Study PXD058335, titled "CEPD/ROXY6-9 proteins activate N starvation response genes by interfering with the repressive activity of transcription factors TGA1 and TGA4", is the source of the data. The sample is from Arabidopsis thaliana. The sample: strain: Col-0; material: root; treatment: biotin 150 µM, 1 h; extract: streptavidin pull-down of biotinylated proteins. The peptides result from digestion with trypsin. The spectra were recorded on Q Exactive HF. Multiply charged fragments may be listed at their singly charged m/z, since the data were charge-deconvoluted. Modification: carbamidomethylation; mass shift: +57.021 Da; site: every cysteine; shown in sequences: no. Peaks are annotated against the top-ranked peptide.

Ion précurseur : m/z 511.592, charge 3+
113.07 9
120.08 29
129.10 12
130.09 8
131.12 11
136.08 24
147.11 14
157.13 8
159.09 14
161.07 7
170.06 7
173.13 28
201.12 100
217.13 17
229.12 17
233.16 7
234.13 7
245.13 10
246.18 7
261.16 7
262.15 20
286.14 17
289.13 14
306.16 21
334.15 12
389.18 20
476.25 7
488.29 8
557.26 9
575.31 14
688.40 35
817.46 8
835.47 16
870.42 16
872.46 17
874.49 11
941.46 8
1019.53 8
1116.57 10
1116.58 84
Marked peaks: 201.12 [a2]; 1116.58 [y9]; 120.08 [imm(F)]; 173.13 [y3^2]; 229.12 [b2]; 286.14 [b3]; 872.46 [y7]; 217.13 [int(PF-CO)]; 147.11 [y1]; 129.10 [y1-H2O]; 245.13 [int(PF)]; 1019.53 [y8]; 130.09 [y1-NH3]; 246.18 [y2]
Best candidate: DLGMPFFNHEVVK
Match confidence: 99%
Molecular formula: C71H105N17O19S | Monoisotopic mass: 1531.7493 Da | Share of listed intensity explained: 53% | Residues whose order the peaks leave open: D1-L2, F7-E10